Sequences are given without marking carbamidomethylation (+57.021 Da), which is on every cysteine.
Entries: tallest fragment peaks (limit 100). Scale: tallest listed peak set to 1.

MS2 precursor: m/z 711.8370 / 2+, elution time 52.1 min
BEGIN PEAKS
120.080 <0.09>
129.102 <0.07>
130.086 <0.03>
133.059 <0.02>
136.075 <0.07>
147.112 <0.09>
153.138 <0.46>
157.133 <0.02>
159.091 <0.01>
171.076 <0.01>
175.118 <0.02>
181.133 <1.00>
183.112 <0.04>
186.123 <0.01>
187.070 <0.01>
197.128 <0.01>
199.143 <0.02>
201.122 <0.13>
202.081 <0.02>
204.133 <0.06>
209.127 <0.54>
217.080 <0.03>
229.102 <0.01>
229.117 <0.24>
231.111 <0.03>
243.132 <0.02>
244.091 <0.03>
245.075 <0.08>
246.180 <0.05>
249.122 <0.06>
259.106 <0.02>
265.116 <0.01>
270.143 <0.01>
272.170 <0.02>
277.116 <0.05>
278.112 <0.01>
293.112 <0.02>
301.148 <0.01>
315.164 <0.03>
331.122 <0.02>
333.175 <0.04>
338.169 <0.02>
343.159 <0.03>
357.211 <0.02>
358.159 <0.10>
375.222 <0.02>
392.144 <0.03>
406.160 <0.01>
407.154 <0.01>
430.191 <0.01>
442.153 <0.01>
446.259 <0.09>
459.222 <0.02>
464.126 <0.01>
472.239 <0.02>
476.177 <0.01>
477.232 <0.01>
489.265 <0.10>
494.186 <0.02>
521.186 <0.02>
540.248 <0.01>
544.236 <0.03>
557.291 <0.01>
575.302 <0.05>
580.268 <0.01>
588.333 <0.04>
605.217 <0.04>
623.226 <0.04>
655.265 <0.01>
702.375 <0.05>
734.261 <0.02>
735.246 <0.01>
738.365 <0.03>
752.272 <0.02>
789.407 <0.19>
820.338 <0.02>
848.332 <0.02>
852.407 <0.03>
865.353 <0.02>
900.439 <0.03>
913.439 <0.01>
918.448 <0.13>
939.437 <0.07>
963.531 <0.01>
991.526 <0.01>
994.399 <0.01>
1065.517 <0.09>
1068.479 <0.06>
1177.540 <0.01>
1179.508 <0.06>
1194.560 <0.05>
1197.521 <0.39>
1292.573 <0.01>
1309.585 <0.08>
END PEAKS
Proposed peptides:
1) IDEFESNVNEVK 99%
Formula: C61H95N15O24 | Monoisotopic mass: 1421.6674 Da | Backbone bonds with an ion: 11 of 11 | Source protein: Voltage-dependent L-type calcium channel subunit alpha-1S (Cacna1s, Q02789) | Residues: 722-733
Assigned peaks:
120.080: Imm-F
129.102: y1-H2O
130.086: y1-NH3
147.112: y1
201.122: a2
229.117: b2
246.180: y2
301.148: internal SNV
331.122: internal ESN
343.159: internal VNE
357.211: y3-H2O
358.159: b3
375.222: y3
392.144: internal DEF
406.160: internal EFE
430.191: internal ESNV
472.239: y4-NH3
489.265: y4
521.186: internal DEFE
588.333: y5
702.375: y6
789.407: y7
900.439: y8-H2O
918.448: y8
1065.517: y9
1177.540: y10-NH3
1194.560: y10
1309.585: y11

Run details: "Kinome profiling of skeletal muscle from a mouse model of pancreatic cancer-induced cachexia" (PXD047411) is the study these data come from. The sample derives from Mus musculus. The sample: strain: C57BL/6J; material: quadriceps muscle; extract: multiplexed kinase inhibitor bead enrichment. Enzymatic digestion was performed using trypsin. Precursors were fragmented using HCD; instrument: Q Exactive HF.